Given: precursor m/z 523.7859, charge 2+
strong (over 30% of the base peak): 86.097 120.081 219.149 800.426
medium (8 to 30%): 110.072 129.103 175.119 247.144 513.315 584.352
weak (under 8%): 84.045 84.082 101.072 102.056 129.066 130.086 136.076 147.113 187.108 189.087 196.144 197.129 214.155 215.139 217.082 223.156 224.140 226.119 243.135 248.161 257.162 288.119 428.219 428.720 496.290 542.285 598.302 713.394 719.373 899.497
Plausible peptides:
1) FVSEAPQLR, 99%
PTMs: none
Formula: C47H75N13O14
Calculated mass: 1045.5556 Da
Share of listed intensity explained: 83%
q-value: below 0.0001
Taxon: Myxococcus xanthus
Precursor neutral mass: 1045.557 Da
Stretches of unproven order: P6-L8
Annotated peaks: y1+ 175.119, y4+ 513.315, y4++ 257.162, y5+ 584.352, y6+ 713.394, y7+ 800.426, y8+ 899.497, b2+ 247.144, y4-NH3+ 496.290, a2+ 219.149, int(VS) 187.108, int(SE-CO) 189.087, int(SE) 217.082, int(PQ) 226.119, int(SEA) 288.119, imm E-H2O 84.045, imm L/I 86.097, imm Q 101.072, imm E 102.056, imm F 120.081

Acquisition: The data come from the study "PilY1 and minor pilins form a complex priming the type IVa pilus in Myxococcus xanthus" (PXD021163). Organism of origin: Myxococcus xanthus DK 1622. Experimental condition: strain: DK1622 derivative. The enzyme used for digestion was trypsin. Instrument: Q Exactive.